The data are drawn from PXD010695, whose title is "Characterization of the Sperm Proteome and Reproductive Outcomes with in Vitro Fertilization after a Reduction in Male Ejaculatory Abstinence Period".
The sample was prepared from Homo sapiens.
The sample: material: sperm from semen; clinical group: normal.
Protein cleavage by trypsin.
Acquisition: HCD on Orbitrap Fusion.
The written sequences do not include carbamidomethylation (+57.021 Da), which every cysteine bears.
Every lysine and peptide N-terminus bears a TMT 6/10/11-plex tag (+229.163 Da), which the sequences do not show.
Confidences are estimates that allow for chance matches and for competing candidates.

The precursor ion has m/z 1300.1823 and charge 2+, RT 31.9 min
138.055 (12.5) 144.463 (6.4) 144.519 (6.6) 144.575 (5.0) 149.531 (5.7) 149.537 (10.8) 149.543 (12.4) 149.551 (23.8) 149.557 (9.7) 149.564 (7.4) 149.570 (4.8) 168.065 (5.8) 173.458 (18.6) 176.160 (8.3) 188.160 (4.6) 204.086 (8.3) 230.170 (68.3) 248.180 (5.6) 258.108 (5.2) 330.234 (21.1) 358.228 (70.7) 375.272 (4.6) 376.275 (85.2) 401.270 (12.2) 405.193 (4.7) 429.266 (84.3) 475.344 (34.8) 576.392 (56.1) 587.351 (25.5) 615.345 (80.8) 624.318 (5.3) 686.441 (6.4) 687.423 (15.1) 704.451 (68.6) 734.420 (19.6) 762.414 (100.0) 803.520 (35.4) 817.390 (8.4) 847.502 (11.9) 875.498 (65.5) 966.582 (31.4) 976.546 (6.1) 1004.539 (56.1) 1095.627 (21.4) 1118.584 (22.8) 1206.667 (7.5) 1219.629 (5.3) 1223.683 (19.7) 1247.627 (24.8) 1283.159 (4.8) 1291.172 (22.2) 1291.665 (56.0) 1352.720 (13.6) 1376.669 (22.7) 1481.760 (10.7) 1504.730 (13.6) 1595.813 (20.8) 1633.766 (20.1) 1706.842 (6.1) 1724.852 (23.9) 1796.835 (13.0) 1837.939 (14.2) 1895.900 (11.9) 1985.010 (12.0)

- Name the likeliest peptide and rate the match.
  1) QAWFIENEEQEYVQTVK [high]

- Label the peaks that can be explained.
  230.170 = tag ion | 258.108 = internal EQ | 330.234 = a1 | 358.228 = b1 | 376.275 = y1 | 401.270 = a2 | 405.193 = internal AWF | 429.266 = b2 | 475.344 = y2 | 576.392 = y3 | 587.351 = a3 | 615.345 = b3 | 686.441 = y4-H2O | 687.423 = y4-NH3 | 704.451 = y4 | 734.420 = a4 | 762.414 = b4 | 803.520 = y5 | 847.502 = a5 | 875.498 = b5 | 966.582 = y6 | 976.546 = a6 | 1004.539 = b6 | 1095.627 = y7 | 1118.584 = b7 | 1206.667 = y8-NH3 | 1219.629 = a8 | 1223.683 = y8 | 1247.627 = b8 | 1291.172 = prec-H2O^2+ | 1291.665 = prec-NH3^2+ | 1352.720 = y9 | 1376.669 = b9 | 1481.760 = y10 | 1504.730 = b10 | 1595.813 = y11 | 1633.766 = b11 | 1706.842 = y12-H2O | 1724.852 = y12 | 1796.835 = b12 | 1837.939 = y13 | 1895.900 = b13 | 1985.010 = y14

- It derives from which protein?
  Annexin A1 (ANXA1, P04083), residues 10 to 26.

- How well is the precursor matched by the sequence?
  The theoretical value, m/z 1300.1759, yields a relative error of +5.0 ppm.

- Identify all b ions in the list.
  b1, b2, b3, b4, b5, b6, b7, b8, b9, b10, b11, b12 and b13.

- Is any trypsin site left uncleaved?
  The peptide contains none.